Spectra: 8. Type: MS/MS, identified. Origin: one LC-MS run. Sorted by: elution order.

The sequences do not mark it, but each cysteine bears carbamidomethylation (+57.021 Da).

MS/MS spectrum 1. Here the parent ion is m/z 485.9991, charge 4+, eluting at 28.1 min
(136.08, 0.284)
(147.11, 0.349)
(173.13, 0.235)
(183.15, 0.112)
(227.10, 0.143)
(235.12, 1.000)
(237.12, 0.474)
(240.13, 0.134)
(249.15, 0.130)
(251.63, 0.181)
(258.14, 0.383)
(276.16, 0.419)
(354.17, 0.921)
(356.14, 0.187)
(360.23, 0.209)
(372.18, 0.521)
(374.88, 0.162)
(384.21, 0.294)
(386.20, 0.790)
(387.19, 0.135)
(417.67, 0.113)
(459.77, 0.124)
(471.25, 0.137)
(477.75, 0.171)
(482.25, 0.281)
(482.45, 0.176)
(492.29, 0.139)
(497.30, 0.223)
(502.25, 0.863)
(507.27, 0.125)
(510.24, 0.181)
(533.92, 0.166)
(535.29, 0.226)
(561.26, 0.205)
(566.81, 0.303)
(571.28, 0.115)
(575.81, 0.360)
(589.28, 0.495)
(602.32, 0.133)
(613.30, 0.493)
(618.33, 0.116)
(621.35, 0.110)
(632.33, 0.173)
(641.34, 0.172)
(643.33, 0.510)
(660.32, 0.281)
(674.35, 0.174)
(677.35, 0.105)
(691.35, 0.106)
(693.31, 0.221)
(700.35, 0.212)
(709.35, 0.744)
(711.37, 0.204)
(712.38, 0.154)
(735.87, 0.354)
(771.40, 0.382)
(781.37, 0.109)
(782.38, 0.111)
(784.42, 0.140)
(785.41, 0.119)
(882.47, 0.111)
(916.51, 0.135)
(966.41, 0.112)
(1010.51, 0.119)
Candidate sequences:
#1 HPHVANPRLQMASPEEK - very high, 99%
Assignments:
(136.08, 0.284) "?"
(147.11, 0.349) "y1"
(173.13, 0.235) "?"
(183.15, 0.112) "?"
(227.10, 0.143) "int(PE)"
(235.12, 1.000) "b2"
(237.12, 0.474) "?"
(240.13, 0.134) "?"
(249.15, 0.130) "?"
(251.63, 0.181) "y4 2+"
(258.14, 0.383) "y2-H2O"
(276.16, 0.419) "y2"
(354.17, 0.921) "b3-H2O"
(356.14, 0.187) "int(PEE)"
(360.23, 0.209) "?"
(372.18, 0.521) "b3"
(374.88, 0.162) "?"
(384.21, 0.294) "b10 3+"
(386.20, 0.790) "?"
(387.19, 0.135) "y3-H2O"
(417.67, 0.113) "?"
(459.77, 0.124) "?"
(471.25, 0.137) "b4"
(477.75, 0.171) "?"
(482.25, 0.281) "?"
(482.45, 0.176) "?"
(492.29, 0.139) "?"
(497.30, 0.223) "?"
(502.25, 0.863) "y4"
(507.27, 0.125) "?"
(510.24, 0.181) "?"
(533.92, 0.166) "?"
(535.29, 0.226) "?"
(561.26, 0.205) "?"
(566.81, 0.303) "b10-H2O 2+"
(571.28, 0.115) "?"
(575.81, 0.360) "b10 2+"
(589.28, 0.495) "y5"
(602.32, 0.133) "?"
(613.30, 0.493) "?"
(618.33, 0.116) "?"
(621.35, 0.110) "?"
(632.33, 0.173) "b11-H2O 2+"
(641.34, 0.172) "b11 2+"
(643.33, 0.510) "y11 2+"
(660.32, 0.281) "y6"
(674.35, 0.174) "?"
(677.35, 0.105) "?"
(691.35, 0.106) "y12-H2O 2+"
(693.31, 0.221) "?"
(700.35, 0.212) "y12 2+"
(709.35, 0.744) "?"
(711.37, 0.204) "b13-H2O 2+"
(712.38, 0.154) "?"
(735.87, 0.354) "y13 2+"
(771.40, 0.382) "?"
(781.37, 0.109) "?"
(782.38, 0.111) "?"
(784.42, 0.140) "?"
(785.41, 0.119) "y14 2+"
(882.47, 0.111) "?"
(916.51, 0.135) "?"
(966.41, 0.112) "?"
(1010.51, 0.119) "?"

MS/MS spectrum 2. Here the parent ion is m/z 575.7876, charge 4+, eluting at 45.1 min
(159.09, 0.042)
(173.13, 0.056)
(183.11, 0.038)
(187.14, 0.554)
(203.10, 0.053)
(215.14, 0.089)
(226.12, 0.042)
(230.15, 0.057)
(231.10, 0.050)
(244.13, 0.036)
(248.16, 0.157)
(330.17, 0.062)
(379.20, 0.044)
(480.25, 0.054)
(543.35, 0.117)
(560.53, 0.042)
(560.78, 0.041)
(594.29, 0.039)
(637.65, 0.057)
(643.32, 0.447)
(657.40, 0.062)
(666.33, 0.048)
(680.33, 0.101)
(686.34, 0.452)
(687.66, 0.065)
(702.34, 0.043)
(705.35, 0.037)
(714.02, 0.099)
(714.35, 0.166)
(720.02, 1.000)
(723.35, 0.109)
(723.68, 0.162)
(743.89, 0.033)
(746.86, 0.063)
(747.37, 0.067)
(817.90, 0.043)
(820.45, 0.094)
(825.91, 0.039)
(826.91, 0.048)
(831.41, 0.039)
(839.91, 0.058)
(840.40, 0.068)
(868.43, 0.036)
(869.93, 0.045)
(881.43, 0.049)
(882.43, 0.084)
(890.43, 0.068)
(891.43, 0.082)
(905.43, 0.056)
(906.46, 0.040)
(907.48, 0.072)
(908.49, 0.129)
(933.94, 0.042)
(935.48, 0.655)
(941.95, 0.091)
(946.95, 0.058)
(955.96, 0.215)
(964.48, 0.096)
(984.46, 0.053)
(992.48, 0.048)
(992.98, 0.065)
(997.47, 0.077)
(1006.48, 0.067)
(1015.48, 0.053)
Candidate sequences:
#1 (+43.01)-VTEGQQERLERQHWTMTK - high, 90%
Assignments:
(159.09, 0.042) "imm W"
(173.13, 0.056) "?"
(183.11, 0.038) "?"
(187.14, 0.554) "?"
(203.10, 0.053) "?"
(215.14, 0.089) "?"
(226.12, 0.042) "b2-H2O"
(230.15, 0.057) "y2-H2O"
(231.10, 0.050) "?"
(244.13, 0.036) "b2"
(248.16, 0.157) "y2"
(330.17, 0.062) "?"
(379.20, 0.044) "y3"
(480.25, 0.054) "y4"
(543.35, 0.117) "?"
(560.53, 0.042) "?"
(560.78, 0.041) "?"
(594.29, 0.039) "?"
(637.65, 0.057) "?"
(643.32, 0.447) "y15 3+"
(657.40, 0.062) "?"
(666.33, 0.048) "y5"
(680.33, 0.101) "?"
(686.34, 0.452) "y16 3+"
(687.66, 0.065) "?"
(702.34, 0.043) "?"
(705.35, 0.037) "?"
(714.02, 0.099) "?"
(714.35, 0.166) "?"
(720.02, 1.000) "y17 3+"
(723.35, 0.109) "?"
(723.68, 0.162) "?"
(743.89, 0.033) "?"
(746.86, 0.063) "?"
(747.37, 0.067) "?"
(817.90, 0.043) "b13 2+"
(820.45, 0.094) "?"
(825.91, 0.039) "?"
(826.91, 0.048) "?"
(831.41, 0.039) "?"
(839.91, 0.058) "?"
(840.40, 0.068) "?"
(868.43, 0.036) "?"
(869.93, 0.045) "?"
(881.43, 0.049) "?"
(882.43, 0.084) "?"
(890.43, 0.068) "?"
(891.43, 0.082) "?"
(905.43, 0.056) "?"
(906.46, 0.040) "?"
(907.48, 0.072) "?"
(908.49, 0.129) "?"
(933.94, 0.042) "?"
(935.48, 0.655) "?"
(941.95, 0.091) "?"
(946.95, 0.058) "?"
(955.96, 0.215) "?"
(964.48, 0.096) "y15 2+"
(984.46, 0.053) "?"
(992.48, 0.048) "?"
(992.98, 0.065) "?"
(997.47, 0.077) "?"
(1006.48, 0.067) "?"
(1015.48, 0.053) "?"

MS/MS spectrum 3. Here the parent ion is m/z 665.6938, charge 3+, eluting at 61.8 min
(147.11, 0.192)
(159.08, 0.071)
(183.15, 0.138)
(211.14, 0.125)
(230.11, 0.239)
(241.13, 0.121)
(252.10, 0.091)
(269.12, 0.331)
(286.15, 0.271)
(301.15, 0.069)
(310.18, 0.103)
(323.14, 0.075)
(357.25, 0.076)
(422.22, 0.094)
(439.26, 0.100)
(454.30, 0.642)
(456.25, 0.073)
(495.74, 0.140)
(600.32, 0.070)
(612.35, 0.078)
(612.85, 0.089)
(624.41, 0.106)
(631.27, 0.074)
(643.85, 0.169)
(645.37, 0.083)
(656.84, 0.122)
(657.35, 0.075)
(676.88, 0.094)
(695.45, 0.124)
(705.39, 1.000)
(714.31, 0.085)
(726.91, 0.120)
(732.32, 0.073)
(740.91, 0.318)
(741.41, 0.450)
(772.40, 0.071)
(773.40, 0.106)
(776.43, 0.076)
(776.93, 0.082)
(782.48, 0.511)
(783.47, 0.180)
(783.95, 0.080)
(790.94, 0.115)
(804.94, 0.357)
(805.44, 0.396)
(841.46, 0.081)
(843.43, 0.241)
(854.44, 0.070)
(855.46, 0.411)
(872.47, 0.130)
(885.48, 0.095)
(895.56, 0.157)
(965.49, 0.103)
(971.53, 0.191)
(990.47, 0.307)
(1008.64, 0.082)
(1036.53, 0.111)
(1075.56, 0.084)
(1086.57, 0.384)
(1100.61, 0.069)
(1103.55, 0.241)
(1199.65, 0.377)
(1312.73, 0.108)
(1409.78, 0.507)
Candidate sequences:
#1 (+43.01)-NKTGAAPIIDVVRSGYYK - high, 95%
Assignments:
(147.11, 0.192) "y1"
(159.08, 0.071) "int(TG)"
(183.15, 0.138) "int(PI-CO)"
(211.14, 0.125) "int(PI)"
(230.11, 0.239) "int(TGA)"
(241.13, 0.121) "?"
(252.10, 0.091) "?"
(269.12, 0.331) "b2-NH3"
(286.15, 0.271) "b2"
(301.15, 0.069) "int(TGAA)"
(310.18, 0.103) "y2"
(323.14, 0.075) "?"
(357.25, 0.076) "?"
(422.22, 0.094) "?"
(439.26, 0.100) "int(PIID)"
(454.30, 0.642) "?"
(456.25, 0.073) "?"
(495.74, 0.140) "?"
(600.32, 0.070) "y10 2+"
(612.35, 0.078) "?"
(612.85, 0.089) "?"
(624.41, 0.106) "?"
(631.27, 0.074) "?"
(643.85, 0.169) "?"
(645.37, 0.083) "?"
(656.84, 0.122) "?"
(657.35, 0.075) "?"
(676.88, 0.094) "?"
(695.45, 0.124) "?"
(705.39, 1.000) "y12 2+"
(714.31, 0.085) "?"
(726.91, 0.120) "?"
(732.32, 0.073) "?"
(740.91, 0.318) "y13 2+"
(741.41, 0.450) "y13 2+ isotope"
(772.40, 0.071) "?"
(773.40, 0.106) "y6"
(776.43, 0.076) "y14 2+"
(776.93, 0.082) "y14 2+ isotope"
(782.48, 0.511) "?"
(783.47, 0.180) "?"
(783.95, 0.080) "?"
(790.94, 0.115) "?"
(804.94, 0.357) "y15 2+"
(805.44, 0.396) "y15 2+ isotope"
(841.46, 0.081) "?"
(843.43, 0.241) "?"
(854.44, 0.070) "y7-H2O"
(855.46, 0.411) "y16 2+"
(872.47, 0.130) "y7"
(885.48, 0.095) "?"
(895.56, 0.157) "?"
(965.49, 0.103) "?"
(971.53, 0.191) "y8"
(990.47, 0.307) "?"
(1008.64, 0.082) "?"
(1036.53, 0.111) "?"
(1075.56, 0.084) "?"
(1086.57, 0.384) "y9"
(1100.61, 0.069) "?"
(1103.55, 0.241) "?"
(1199.65, 0.377) "y10"
(1312.73, 0.108) "y11"
(1409.78, 0.507) "y12"

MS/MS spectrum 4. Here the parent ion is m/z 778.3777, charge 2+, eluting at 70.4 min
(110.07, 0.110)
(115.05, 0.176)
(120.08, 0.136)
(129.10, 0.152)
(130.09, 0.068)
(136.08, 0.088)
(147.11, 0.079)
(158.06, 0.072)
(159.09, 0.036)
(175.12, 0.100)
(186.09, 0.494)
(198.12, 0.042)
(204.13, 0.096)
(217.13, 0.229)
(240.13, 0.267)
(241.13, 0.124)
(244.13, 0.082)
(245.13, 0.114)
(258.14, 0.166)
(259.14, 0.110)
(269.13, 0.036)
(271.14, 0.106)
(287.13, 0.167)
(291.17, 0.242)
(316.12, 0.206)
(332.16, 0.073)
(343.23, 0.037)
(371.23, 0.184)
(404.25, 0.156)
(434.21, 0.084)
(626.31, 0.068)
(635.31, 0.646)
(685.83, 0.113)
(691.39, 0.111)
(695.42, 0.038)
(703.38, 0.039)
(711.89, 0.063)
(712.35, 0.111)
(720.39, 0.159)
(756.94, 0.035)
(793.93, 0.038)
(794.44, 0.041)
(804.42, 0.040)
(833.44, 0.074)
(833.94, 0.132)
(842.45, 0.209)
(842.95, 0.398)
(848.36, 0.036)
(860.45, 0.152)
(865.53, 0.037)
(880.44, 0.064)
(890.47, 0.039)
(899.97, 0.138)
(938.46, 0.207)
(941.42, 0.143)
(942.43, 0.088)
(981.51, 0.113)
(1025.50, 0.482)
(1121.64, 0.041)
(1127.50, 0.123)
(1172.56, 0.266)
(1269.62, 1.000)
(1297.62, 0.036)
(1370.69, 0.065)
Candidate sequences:
#1 (+43.01)-AATPFSCSSSILSGK - very high, 99%
Assignments:
(110.07, 0.110) "?"
(115.05, 0.176) "b1"
(120.08, 0.136) "imm F"
(129.10, 0.152) "y1-H2O"
(130.09, 0.068) "y1-NH3"
(136.08, 0.088) "?"
(147.11, 0.079) "y1"
(158.06, 0.072) "?"
(159.09, 0.036) "?"
(175.12, 0.100) "?"
(186.09, 0.494) "b2"
(198.12, 0.042) "?"
(204.13, 0.096) "y2"
(217.13, 0.229) "int(PF-CO)"
(240.13, 0.267) "int(LSG-H2O)"
(241.13, 0.124) "?"
(244.13, 0.082) "?"
(245.13, 0.114) "int(PF)"
(258.14, 0.166) "int(LSG)"
(259.14, 0.110) "a3"
(269.13, 0.036) "b3-H2O"
(271.14, 0.106) "?"
(287.13, 0.167) "b3"
(291.17, 0.242) "y3"
(316.12, 0.206) "?"
(332.16, 0.073) "int(PFS)"
(343.23, 0.037) "?"
(371.23, 0.184) "int(ILSG)"
(404.25, 0.156) "y4"
(434.21, 0.084) "?"
(626.31, 0.068) "y12-H2O 2+"
(635.31, 0.646) "y12 2+"
(685.83, 0.113) "y13 2+"
(691.39, 0.111) "y7"
(695.42, 0.038) "?"
(703.38, 0.039) "?"
(711.89, 0.063) "?"
(712.35, 0.111) "y14-H2O 2+"
(720.39, 0.159) "?"
(756.94, 0.035) "?"
(793.93, 0.038) "?"
(794.44, 0.041) "?"
(804.42, 0.040) "?"
(833.44, 0.074) "?"
(833.94, 0.132) "?"
(842.45, 0.209) "?"
(842.95, 0.398) "?"
(848.36, 0.036) "?"
(860.45, 0.152) "?"
(865.53, 0.037) "?"
(880.44, 0.064) "?"
(890.47, 0.039) "?"
(899.97, 0.138) "?"
(938.46, 0.207) "y9"
(941.42, 0.143) "?"
(942.43, 0.088) "?"
(981.51, 0.113) "?"
(1025.50, 0.482) "y10"
(1121.64, 0.041) "?"
(1127.50, 0.123) "?"
(1172.56, 0.266) "y11"
(1269.62, 1.000) "y12"
(1297.62, 0.036) "?"
(1370.69, 0.065) "?"

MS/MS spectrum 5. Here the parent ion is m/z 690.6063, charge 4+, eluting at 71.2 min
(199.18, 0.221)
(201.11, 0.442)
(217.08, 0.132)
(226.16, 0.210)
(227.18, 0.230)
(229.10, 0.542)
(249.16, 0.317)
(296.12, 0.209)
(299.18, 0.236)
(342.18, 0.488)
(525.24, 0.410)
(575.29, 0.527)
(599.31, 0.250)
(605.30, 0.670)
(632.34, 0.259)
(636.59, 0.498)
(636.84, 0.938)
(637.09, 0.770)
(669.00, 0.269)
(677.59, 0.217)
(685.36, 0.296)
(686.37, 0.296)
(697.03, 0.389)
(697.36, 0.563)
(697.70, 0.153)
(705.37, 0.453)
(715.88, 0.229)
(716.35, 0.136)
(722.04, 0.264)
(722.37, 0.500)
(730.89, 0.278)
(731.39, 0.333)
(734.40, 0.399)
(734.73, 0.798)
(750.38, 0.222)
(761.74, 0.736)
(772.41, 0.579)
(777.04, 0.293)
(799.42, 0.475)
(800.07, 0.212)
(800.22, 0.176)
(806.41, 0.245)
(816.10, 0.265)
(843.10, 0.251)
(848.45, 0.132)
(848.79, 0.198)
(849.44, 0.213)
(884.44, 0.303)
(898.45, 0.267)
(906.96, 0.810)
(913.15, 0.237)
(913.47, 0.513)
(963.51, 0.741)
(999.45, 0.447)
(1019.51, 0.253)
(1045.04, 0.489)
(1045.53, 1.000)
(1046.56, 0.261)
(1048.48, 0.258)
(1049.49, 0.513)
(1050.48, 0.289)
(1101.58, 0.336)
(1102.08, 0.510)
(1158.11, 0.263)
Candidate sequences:
#1 DTPMLLYLNTHTALEQMRRQAEK - high, 90%
Assignments:
(199.18, 0.221) "?"
(201.11, 0.442) "?"
(217.08, 0.132) "b2"
(226.16, 0.210) "?"
(227.18, 0.230) "?"
(229.10, 0.542) "?"
(249.16, 0.317) "?"
(296.12, 0.209) "b3-H2O"
(299.18, 0.236) "?"
(342.18, 0.488) "int(PML)"
(525.24, 0.410) "?"
(575.29, 0.527) "?"
(599.31, 0.250) "?"
(605.30, 0.670) "?"
(632.34, 0.259) "?"
(636.59, 0.498) "y21 4+"
(636.84, 0.938) "y21 4+ isotope"
(637.09, 0.770) "y21 4+ 2nd isotope"
(669.00, 0.269) "?"
(677.59, 0.217) "?"
(685.36, 0.296) "?"
(686.37, 0.296) "?"
(697.03, 0.389) "y17 3+"
(697.36, 0.563) "y17 3+ isotope"
(697.70, 0.153) "?"
(705.37, 0.453) "?"
(715.88, 0.229) "?"
(716.35, 0.136) "?"
(722.04, 0.264) "?"
(722.37, 0.500) "y12-NH3 2+"
(730.89, 0.278) "y12 2+"
(731.39, 0.333) "y12 2+ isotope"
(734.40, 0.399) "?"
(734.73, 0.798) "y18 3+"
(750.38, 0.222) "?"
(761.74, 0.736) "?"
(772.41, 0.579) "y19 3+"
(777.04, 0.293) "?"
(799.42, 0.475) "y13 2+"
(800.07, 0.212) "?"
(800.22, 0.176) "?"
(806.41, 0.245) "?"
(816.10, 0.265) "y20 3+"
(843.10, 0.251) "?"
(848.45, 0.132) "y21 3+"
(848.79, 0.198) "?"
(849.44, 0.213) "?"
(884.44, 0.303) "?"
(898.45, 0.267) "y15-NH3 2+"
(906.96, 0.810) "y15 2+"
(913.15, 0.237) "?"
(913.47, 0.513) "?"
(963.51, 0.741) "y16 2+"
(999.45, 0.447) "?"
(1019.51, 0.253) "?"
(1045.04, 0.489) "y17 2+"
(1045.53, 1.000) "y17 2+ isotope"
(1046.56, 0.261) "y8"
(1048.48, 0.258) "?"
(1049.49, 0.513) "?"
(1050.48, 0.289) "?"
(1101.58, 0.336) "y18 2+"
(1102.08, 0.510) "y18 2+ isotope"
(1158.11, 0.263) "y19 2+"

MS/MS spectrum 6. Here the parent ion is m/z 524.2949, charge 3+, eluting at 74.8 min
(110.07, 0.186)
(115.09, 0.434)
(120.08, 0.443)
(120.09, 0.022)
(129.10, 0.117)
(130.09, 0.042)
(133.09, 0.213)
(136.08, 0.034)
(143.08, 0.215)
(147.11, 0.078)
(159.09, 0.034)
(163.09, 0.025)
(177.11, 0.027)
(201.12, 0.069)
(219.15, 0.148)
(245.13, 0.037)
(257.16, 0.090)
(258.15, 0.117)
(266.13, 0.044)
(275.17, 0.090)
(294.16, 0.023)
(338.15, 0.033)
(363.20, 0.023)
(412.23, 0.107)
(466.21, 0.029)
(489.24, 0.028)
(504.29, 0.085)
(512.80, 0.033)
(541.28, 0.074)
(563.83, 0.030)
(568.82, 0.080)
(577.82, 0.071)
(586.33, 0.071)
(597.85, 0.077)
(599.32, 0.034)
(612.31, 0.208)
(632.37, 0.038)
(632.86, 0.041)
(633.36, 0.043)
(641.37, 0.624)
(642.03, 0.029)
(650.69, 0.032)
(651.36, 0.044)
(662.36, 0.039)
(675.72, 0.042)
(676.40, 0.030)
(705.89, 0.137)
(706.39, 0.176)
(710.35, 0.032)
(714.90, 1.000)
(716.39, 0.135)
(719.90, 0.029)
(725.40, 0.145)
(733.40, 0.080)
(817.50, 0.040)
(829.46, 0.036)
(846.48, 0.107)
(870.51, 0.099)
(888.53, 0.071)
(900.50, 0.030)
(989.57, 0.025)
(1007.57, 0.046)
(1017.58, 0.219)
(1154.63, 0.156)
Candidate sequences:
#1 (+43.01)-VFSLRSLLAEHQK - very high, 99%
Assignments:
(110.07, 0.186) "imm H"
(115.09, 0.434) "a1"
(120.08, 0.443) "imm F"
(120.09, 0.022) "?"
(129.10, 0.117) "y1-H2O"
(130.09, 0.042) "y1-NH3"
(133.09, 0.213) "?"
(136.08, 0.034) "?"
(143.08, 0.215) "b1"
(147.11, 0.078) "y1"
(159.09, 0.034) "?"
(163.09, 0.025) "?"
(177.11, 0.027) "?"
(201.12, 0.069) "int(SL)"
(219.15, 0.148) "?"
(245.13, 0.037) "?"
(257.16, 0.090) "y2-H2O"
(258.15, 0.117) "y2-NH3"
(266.13, 0.044) "int(HQ)"
(275.17, 0.090) "y2"
(294.16, 0.023) "?"
(338.15, 0.033) "int(AEH)"
(363.20, 0.023) "y6 2+"
(412.23, 0.107) "y3"
(466.21, 0.029) "int(AEHQ)"
(489.24, 0.028) "?"
(504.29, 0.085) "?"
(512.80, 0.033) "?"
(541.28, 0.074) "y4"
(563.83, 0.030) "?"
(568.82, 0.080) "?"
(577.82, 0.071) "?"
(586.33, 0.071) "?"
(597.85, 0.077) "y10 2+"
(599.32, 0.034) "?"
(612.31, 0.208) "y5"
(632.37, 0.038) "y11-H2O 2+"
(632.86, 0.041) "y11-H2O 2+ isotope"
(633.36, 0.043) "y11-H2O 2+ 2nd isotope"
(641.37, 0.624) "y11 2+"
(642.03, 0.029) "?"
(650.69, 0.032) "?"
(651.36, 0.044) "?"
(662.36, 0.039) "?"
(675.72, 0.042) "?"
(676.40, 0.030) "?"
(705.89, 0.137) "y12-H2O 2+"
(706.39, 0.176) "y12-NH3 2+"
(710.35, 0.032) "?"
(714.90, 1.000) "y12 2+"
(716.39, 0.135) "?"
(719.90, 0.029) "?"
(725.40, 0.145) "y6"
(733.40, 0.080) "b6"
(817.50, 0.040) "?"
(829.46, 0.036) "b7-NH3"
(846.48, 0.107) "b7"
(870.51, 0.099) "?"
(888.53, 0.071) "?"
(900.50, 0.030) "?"
(989.57, 0.025) "?"
(1007.57, 0.046) "?"
(1017.58, 0.219) "?"
(1154.63, 0.156) "?"

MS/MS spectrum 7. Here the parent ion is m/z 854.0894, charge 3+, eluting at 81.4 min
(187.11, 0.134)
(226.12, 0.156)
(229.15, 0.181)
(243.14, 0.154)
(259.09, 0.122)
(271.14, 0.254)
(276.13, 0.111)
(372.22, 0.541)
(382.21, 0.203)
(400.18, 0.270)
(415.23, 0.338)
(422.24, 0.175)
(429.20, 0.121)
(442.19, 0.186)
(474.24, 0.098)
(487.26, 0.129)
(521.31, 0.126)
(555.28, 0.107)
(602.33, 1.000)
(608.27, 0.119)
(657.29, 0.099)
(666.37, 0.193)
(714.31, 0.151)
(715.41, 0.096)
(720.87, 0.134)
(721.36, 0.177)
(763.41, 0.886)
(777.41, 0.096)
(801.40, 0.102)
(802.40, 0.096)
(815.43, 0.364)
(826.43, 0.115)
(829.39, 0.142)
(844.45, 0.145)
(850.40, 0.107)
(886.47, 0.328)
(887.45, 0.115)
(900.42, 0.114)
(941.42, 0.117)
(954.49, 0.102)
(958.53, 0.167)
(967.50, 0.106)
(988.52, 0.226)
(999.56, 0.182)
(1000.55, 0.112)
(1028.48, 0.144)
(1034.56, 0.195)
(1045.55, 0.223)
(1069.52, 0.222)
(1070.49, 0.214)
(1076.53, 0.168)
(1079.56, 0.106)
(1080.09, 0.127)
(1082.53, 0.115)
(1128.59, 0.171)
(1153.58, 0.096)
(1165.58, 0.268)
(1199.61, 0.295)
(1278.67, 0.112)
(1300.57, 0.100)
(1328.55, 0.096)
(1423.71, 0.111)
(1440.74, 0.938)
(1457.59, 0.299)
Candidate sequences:
#1 (+43.01)-NLESSTGFQIPSQELASQIDPQK - high, 90%
Assignments:
(187.11, 0.134) "?"
(226.12, 0.156) "?"
(229.15, 0.181) "?"
(243.14, 0.154) "?"
(259.09, 0.122) "?"
(271.14, 0.254) "b2"
(276.13, 0.111) "?"
(372.22, 0.541) "y3"
(382.21, 0.203) "?"
(400.18, 0.270) "b3"
(415.23, 0.338) "?"
(422.24, 0.175) "?"
(429.20, 0.121) "?"
(442.19, 0.186) "int(PSQE)"
(474.24, 0.098) "?"
(487.26, 0.129) "y4"
(521.31, 0.126) "?"
(555.28, 0.107) "int(PSQEL)"
(602.33, 1.000) "?"
(608.27, 0.119) "?"
(657.29, 0.099) "b6-H2O"
(666.37, 0.193) "?"
(714.31, 0.151) "b7-H2O"
(715.41, 0.096) "?"
(720.87, 0.134) "y13 2+"
(721.36, 0.177) "?"
(763.41, 0.886) "?"
(777.41, 0.096) "y14 2+"
(801.40, 0.102) "?"
(802.40, 0.096) "?"
(815.43, 0.364) "y7"
(826.43, 0.115) "?"
(829.39, 0.142) "?"
(844.45, 0.145) "?"
(850.40, 0.107) "?"
(886.47, 0.328) "y8"
(887.45, 0.115) "?"
(900.42, 0.114) "?"
(941.42, 0.117) "?"
(954.49, 0.102) "?"
(958.53, 0.167) "?"
(967.50, 0.106) "?"
(988.52, 0.226) "?"
(999.56, 0.182) "y9"
(1000.55, 0.112) "?"
(1028.48, 0.144) "?"
(1034.56, 0.195) "?"
(1045.55, 0.223) "?"
(1069.52, 0.222) "?"
(1070.49, 0.214) "?"
(1076.53, 0.168) "?"
(1079.56, 0.106) "?"
(1080.09, 0.127) "?"
(1082.53, 0.115) "?"
(1128.59, 0.171) "y10"
(1153.58, 0.096) "?"
(1165.58, 0.268) "?"
(1199.61, 0.295) "?"
(1278.67, 0.112) "?"
(1300.57, 0.100) "?"
(1328.55, 0.096) "?"
(1423.71, 0.111) "y13-NH3"
(1440.74, 0.938) "y13"
(1457.59, 0.299) "?"

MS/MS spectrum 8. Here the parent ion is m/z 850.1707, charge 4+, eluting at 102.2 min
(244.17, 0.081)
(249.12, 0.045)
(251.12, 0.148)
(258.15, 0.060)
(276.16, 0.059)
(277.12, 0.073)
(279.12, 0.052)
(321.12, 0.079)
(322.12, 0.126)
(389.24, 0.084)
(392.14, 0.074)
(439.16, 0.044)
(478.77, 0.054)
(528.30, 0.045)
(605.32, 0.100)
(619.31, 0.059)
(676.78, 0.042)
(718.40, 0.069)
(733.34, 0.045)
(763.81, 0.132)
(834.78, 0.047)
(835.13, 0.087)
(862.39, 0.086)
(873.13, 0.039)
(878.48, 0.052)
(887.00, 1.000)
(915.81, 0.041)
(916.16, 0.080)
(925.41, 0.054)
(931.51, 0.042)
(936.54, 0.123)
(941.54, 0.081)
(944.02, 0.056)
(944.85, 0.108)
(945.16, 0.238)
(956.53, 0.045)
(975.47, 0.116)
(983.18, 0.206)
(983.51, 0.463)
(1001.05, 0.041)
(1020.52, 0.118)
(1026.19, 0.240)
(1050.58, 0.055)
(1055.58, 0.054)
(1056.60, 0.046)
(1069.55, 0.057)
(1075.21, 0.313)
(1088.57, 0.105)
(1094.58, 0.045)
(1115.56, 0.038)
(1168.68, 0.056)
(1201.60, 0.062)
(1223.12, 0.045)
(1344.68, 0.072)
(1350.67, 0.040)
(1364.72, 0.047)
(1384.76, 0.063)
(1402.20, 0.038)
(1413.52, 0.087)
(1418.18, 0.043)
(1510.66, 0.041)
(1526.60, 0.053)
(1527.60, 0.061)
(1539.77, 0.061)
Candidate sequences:
#1 (+42.01)-MFEDSEDSCRNLVPVQRVVYNVLSELEK - very high, 99%
Assignments:
(244.17, 0.081) "?"
(249.12, 0.045) "?"
(251.12, 0.148) "?"
(258.15, 0.060) "y2-H2O"
(276.16, 0.059) "y2"
(277.12, 0.073) "?"
(279.12, 0.052) "?"
(321.12, 0.079) "?"
(322.12, 0.126) "?"
(389.24, 0.084) "y3"
(392.14, 0.074) "int(FED)"
(439.16, 0.044) "?"
(478.77, 0.054) "?"
(528.30, 0.045) "?"
(605.32, 0.100) "y5"
(619.31, 0.059) "?"
(676.78, 0.042) "?"
(718.40, 0.069) "y6"
(733.34, 0.045) "?"
(763.81, 0.132) "b12 2+"
(834.78, 0.047) "y21 3+"
(835.13, 0.087) "?"
(862.39, 0.086) "?"
(873.13, 0.039) "y22 3+"
(878.48, 0.052) "y15-NH3 2+"
(887.00, 1.000) "y15 2+"
(915.81, 0.041) "?"
(916.16, 0.080) "y23 3+"
(925.41, 0.054) "?"
(931.51, 0.042) "y8"
(936.54, 0.123) "y16 2+"
(941.54, 0.081) "?"
(944.02, 0.056) "?"
(944.85, 0.108) "?"
(945.16, 0.238) "y24 3+"
(956.53, 0.045) "?"
(975.47, 0.116) "?"
(983.18, 0.206) "?"
(983.51, 0.463) "y25 3+"
(1001.05, 0.041) "?"
(1020.52, 0.118) "?"
(1026.19, 0.240) "?"
(1050.58, 0.055) "?"
(1055.58, 0.054) "?"
(1056.60, 0.046) "?"
(1069.55, 0.057) "?"
(1075.21, 0.313) "?"
(1088.57, 0.105) "?"
(1094.58, 0.045) "y9"
(1115.56, 0.038) "?"
(1168.68, 0.056) "?"
(1201.60, 0.062) "?"
(1223.12, 0.045) "?"
(1344.68, 0.072) "?"
(1350.67, 0.040) "?"
(1364.72, 0.047) "y23-H2O 2+"
(1384.76, 0.063) "?"
(1402.20, 0.038) "?"
(1413.52, 0.087) "b11"
(1418.18, 0.043) "?"
(1510.66, 0.041) "?"
(1526.60, 0.053) "b12"
(1527.60, 0.061) "b12 isotope"
(1539.77, 0.061) "?"

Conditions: Taxon: Homo sapiens. The sample: strain: U2OS; treatment: untreated; time: 0 h; extract: His10-SUMO-2 conjugate purification (denaturing). Proteins were cut into peptides with trypsin. These are HCD spectra.